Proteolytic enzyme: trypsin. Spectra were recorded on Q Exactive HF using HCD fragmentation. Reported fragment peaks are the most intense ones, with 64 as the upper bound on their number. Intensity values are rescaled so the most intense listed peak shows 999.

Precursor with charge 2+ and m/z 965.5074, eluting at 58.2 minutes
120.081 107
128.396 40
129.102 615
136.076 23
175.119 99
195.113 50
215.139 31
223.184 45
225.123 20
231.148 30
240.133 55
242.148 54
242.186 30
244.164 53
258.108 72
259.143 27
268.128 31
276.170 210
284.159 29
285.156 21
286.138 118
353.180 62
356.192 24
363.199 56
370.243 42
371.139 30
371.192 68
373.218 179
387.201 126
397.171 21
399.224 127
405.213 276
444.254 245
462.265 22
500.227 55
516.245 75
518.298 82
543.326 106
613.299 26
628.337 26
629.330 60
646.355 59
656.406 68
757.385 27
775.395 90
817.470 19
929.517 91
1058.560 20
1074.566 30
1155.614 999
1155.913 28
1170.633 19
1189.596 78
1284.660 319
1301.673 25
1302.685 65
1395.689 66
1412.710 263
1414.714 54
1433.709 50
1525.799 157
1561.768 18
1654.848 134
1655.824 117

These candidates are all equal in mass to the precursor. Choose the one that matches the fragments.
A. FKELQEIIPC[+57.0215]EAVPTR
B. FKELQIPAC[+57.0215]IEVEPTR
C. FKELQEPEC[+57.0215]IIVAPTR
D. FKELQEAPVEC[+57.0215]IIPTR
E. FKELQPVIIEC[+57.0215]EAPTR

FKELQEPEC[+57.0215]IIVAPTR (C).

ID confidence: very strong, 99%
Identified fragments: 1155.614 = y10 | 1284.660 = y11 | 405.213 = b3 | 1412.710 = y12 | 444.254 = y4 | 276.170 = b2 | 373.218 = y3 | 1525.799 = y13 | 1654.848 = b14 | 387.201 = b3-H2O | 120.081 = imm. F | 543.326 = y5 | 175.119 = y1 | 929.517 = y8 | 775.395 = b6 | 518.298 = b4 | 516.245 = internal EC[+57.0215]II | 258.108 = internal QE | 371.192 = internal ELQ | 656.406 = y6 | 1395.689 = y12-NH3 | 353.180 = internal ELQ-H2O | 629.330 = b5-NH3 | 646.355 = b5 | 242.148 = internal LQ | 259.143 = b2-NH3 | 757.385 = b6-H2O | 613.299 = internal PEC[+57.0215]II | 628.337 = b5-H2O | 356.192 = y3-NH3 | 1058.560 = y9